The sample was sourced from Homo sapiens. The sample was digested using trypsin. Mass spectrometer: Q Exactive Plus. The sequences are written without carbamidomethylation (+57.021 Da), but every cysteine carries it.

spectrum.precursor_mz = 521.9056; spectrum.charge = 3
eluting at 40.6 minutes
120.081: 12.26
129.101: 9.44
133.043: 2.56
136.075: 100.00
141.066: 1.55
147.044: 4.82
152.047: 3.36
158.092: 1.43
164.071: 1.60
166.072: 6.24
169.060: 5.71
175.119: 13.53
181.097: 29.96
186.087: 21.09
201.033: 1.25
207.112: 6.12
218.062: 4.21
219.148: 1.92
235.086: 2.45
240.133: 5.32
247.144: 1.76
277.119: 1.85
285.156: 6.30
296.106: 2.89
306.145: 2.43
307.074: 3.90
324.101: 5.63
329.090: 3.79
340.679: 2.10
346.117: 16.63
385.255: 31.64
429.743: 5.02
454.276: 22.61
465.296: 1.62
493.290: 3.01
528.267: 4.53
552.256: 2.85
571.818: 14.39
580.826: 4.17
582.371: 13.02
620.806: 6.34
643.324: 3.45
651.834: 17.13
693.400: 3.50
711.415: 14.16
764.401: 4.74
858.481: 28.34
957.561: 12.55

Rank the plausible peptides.
YCGQVFEKS(ph)PLR [99%]

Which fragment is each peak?
120.081	immonium F
133.043	immonium C(cam)
136.075	immonium Y
158.092	y1-NH3
175.119	y1
186.087	internal GQ
219.148	internal VF-CO
247.144	internal VF
277.119	internal FE
285.156	internal GQV
296.106	a2
324.101	b2
340.679	y5++
346.117	internal CGQ
385.255	y3
429.743	y7-H3PO4++
454.276	y4-H3PO4
528.267	y8++
552.256	y4
571.818	y10-H3PO4++
582.371	y5-H3PO4
620.806	y10++
651.834	y11-H3PO4++
711.415	y6-H3PO4
858.481	y7-H3PO4
957.561	y8-H3PO4

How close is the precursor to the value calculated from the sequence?
Taking 521.9057 as the calculated m/z, the error equals -0.2 ppm.

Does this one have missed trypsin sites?
1, located after K8.

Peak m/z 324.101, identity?
m/z: 324.101 | Ion: b2 | Description: the first 2 residues (YC), charge 1+

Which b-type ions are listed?
b2.